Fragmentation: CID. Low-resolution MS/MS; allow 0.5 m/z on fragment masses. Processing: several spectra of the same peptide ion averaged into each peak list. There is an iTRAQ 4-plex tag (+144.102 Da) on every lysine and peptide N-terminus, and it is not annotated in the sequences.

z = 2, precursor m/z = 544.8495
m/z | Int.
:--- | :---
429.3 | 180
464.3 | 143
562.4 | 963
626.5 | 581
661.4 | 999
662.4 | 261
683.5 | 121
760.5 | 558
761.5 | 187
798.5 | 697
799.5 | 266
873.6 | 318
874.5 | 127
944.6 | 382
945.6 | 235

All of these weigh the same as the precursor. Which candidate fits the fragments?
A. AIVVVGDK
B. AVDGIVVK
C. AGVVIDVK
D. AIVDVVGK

AIVVVGDK, choice A. The b and y ion matches total 7 for A, 2 for B, 2 for C and 4 for D.

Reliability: 99%
Annotation: 562.4 -> y4 | 661.4 -> y5 | 760.5 -> y6 | 873.6 -> y7 | 626.5 -> b5 | 683.5 -> b6 | 798.5 -> b7 | 662.4 -> y5 isotope | 761.5 -> y6 isotope | 799.5 -> b7 isotope | 874.5 -> y7 isotope